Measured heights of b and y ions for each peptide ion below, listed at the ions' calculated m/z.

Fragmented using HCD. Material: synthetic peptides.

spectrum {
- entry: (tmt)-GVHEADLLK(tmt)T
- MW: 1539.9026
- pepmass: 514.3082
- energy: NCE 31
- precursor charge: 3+
ProductMz Abund ion
262.163 180 b3^2+
326.684 290 b4^2+
362.203 150 b5^2+
386.260 150 b2
419.716 1000 b6^2+
476.258 160 b7^2+
477.323 350 y2
509.803 20 y7^2+
523.319 160 b3
532.801 20 b8^2+
590.407 280 y3
652.362 30 b4
703.492 110 y4
723.399 10 b5
818.518 140 y5
838.426 70 b6
889.556 100 y6
951.510 20 b7
1018.598 20 y7
}

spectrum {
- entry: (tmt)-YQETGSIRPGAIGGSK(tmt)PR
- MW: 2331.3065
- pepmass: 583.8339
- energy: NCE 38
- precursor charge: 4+
ProductMz Abund ion
175.119 100 y1
272.172 100 y2
390.238 50 y10^3+
393.234 100 b1
415.756 50 y6^2+
521.292 150 b2
536.327 100 y9^2+
561.667 300 y15^3+
582.814 200 b8^2+
584.854 1000 y10^2+
647.367 250 y17^3+
650.335 250 b3
687.721 400 b16^3+
695.370 150 b11^2+
720.072 100 b17^3+
751.382 50 b4
791.473 100 y14^2+
808.404 100 b5
830.505 50 y6
841.997 100 y15^2+
895.436 100 b6
906.518 100 y16^2+
970.547 100 y17^2+
}

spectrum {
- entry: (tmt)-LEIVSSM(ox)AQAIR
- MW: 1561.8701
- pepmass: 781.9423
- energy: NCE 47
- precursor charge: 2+
ProductMz Abund ion
175.119 920 y1
288.203 130 y2
343.254 520 b1
359.240 70 y3
472.297 1000 b2
487.299 100 y4
558.336 160 y5
585.381 610 b3
684.449 300 b4
771.481 150 b5
858.513 70 b6
}

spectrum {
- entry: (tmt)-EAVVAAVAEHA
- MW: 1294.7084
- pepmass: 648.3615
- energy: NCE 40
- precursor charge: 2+
ProductMz Abund ion
227.114 1000 y2
356.156 100 y3
359.213 200 b1
427.194 90 y4
430.250 410 b2
526.262 30 y5
529.318 700 b3
597.299 20 y6
603.838 20 b10^2+
628.387 650 b4
668.336 10 y7
699.424 760 b5
770.461 950 b6
869.529 240 b7
940.567 150 b8
1069.609 80 b9
}

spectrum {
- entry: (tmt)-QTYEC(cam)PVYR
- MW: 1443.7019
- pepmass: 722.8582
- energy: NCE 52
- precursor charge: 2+
ProductMz Abund ion
175.119 1000 y1
338.182 170 y2
358.229 940 b1
459.276 960 b2
534.303 170 y4
622.340 440 b3
694.334 100 y5
751.382 470 b4
911.413 50 b5
}

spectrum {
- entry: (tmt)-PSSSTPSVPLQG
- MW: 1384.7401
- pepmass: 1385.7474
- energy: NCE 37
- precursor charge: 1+
ProductMz Abund ion
204.098 100 y2
414.255 210 b2
501.287 270 b3
588.319 570 b4
689.367 600 b5
873.452 1000 b7
972.520 320 b8
}

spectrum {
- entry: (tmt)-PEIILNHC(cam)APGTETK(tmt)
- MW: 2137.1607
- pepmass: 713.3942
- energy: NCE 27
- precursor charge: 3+
ProductMz Abund ion
376.276 57 y1
431.248 271 y6^2+
456.266 29 b2
466.766 71 y7^2+
477.323 114 y2
523.813 300 b7^2+
546.781 29 y8^2+
569.350 43 b3
603.829 786 b8^2+
606.366 86 y3
615.311 129 y9^2+
639.347 1000 b9^2+
672.332 29 y10^2+
682.434 86 b4
687.874 29 b10^2+
716.384 43 b11^2+
728.874 14 y11^2+
764.435 86 y5
766.908 14 b12^2+
795.518 86 b5
831.430 29 b13^2+
861.488 872 y6
909.561 171 b6
932.525 214 y7
1046.620 43 b7
1092.556 71 y8
1206.650 14 b8
1277.687 29 b9
}

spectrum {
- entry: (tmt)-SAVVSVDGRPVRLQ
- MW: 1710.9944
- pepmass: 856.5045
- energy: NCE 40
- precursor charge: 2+
ProductMz Abund ion
147.076 130 y1
317.202 470 b1
388.239 900 b2
413.256 240 y7^2+
416.262 50 y3
487.308 1000 b3
550.817 60 b9^2+
586.376 490 b4
612.383 390 y5
673.408 270 b5
726.928 200 b12^2+
772.477 100 b6
783.470 510 b13^2+
825.505 880 y7
887.504 700 b7
}

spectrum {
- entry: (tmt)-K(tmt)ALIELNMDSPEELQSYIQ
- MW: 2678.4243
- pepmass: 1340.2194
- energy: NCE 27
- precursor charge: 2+
ProductMz Abund ion
147.076 90 y1
260.160 110 y2
423.224 40 y3
510.256 50 y4
587.428 80 b1
638.314 100 y5
658.465 30 b2
743.939 150 b9^2+
751.398 80 y6
771.549 60 b3
787.455 60 b10^2+
884.633 170 b4
900.503 60 b12^2+
965.024 340 b13^2+
1013.676 110 b5
1021.566 420 b14^2+
1085.595 700 b15^2+
1106.536 150 y9
1126.760 150 b6
1129.111 500 b16^2+
1193.568 150 y10
1210.643 570 b17^2+
1240.803 100 b7
1267.185 1000 b18^2+
1371.843 90 b8
1486.870 240 b9
1573.902 160 b10
}

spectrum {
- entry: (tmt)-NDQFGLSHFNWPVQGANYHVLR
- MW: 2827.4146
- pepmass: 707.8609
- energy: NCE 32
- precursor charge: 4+
ProductMz Abund ion
175.119 110 y1
262.669 60 y4^2+
288.203 70 y2
344.200 60 y5^2+
387.271 100 y3
401.222 50 y6^2+
436.741 40 y7^2+
459.240 80 b2
465.251 70 y8^2+
524.330 180 y4
529.281 60 y9^2+
564.785 120 b8^2+
578.815 20 y10^2+
587.299 100 b3
613.313 20 y15^3+
627.341 150 y11^2+
638.320 140 b9^2+
687.394 140 y5
695.341 1000 b10^2+
720.381 80 y12^2+
777.402 30 y13^2+
788.381 930 b11^2+
791.389 110 b5
801.437 230 y6
814.724 30 b19^3+
836.907 40 b12^2+
850.936 30 y14^2+
872.474 120 y7
886.441 250 b13^2+
904.473 110 b6
929.495 460 y8
950.471 50 b14^2+
978.981 50 b15^2+
991.505 150 b7
1014.500 30 b16^2+
1057.554 460 y9
1071.521 70 b17^2+
1153.053 20 b18^2+
1156.622 60 y10
1253.675 80 y11
}

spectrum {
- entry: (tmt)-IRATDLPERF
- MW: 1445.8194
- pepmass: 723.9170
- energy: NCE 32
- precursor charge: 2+
ProductMz Abund ion
322.187 111 y2
393.737 37 b5^2+
548.283 37 y4
641.377 185 b9^2+
661.367 852 y5
786.467 1000 b5
899.551 74 b6
948.479 37 y8
1125.646 111 b8
}

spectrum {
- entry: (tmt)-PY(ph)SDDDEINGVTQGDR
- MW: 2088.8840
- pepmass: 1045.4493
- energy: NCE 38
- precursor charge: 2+
ProductMz Abund ion
175.119 1000 y1
290.146 60 y2
347.167 170 y3
475.226 190 y4
570.253 190 b2
576.274 340 y5
657.285 40 b3
732.363 300 y7
772.312 430 b4
846.406 270 y8
887.339 410 b5
959.490 260 y9
1002.365 580 b6
1088.533 610 y10
1131.408 390 b7
1203.560 430 y11
1244.492 160 b8
1318.587 320 y12
1358.535 100 b9
1415.557 60 b10
1433.614 70 y13
1514.625 60 b11
1520.646 80 y14
}

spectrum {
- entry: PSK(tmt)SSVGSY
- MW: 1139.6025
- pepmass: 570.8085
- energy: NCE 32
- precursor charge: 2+
ProductMz Abund ion
182.081 1000 y1
185.092 180 b2
269.113 540 y2
315.195 590 b4^2+
326.135 250 y3
358.711 530 b5^2+
408.245 400 b6^2+
436.756 110 b7^2+
480.272 510 b8^2+
542.350 750 b3
629.382 540 b4
716.414 820 b5
815.482 810 b6
872.504 550 b7
956.525 350 y7
959.536 150 b8
1043.557 600 y8
}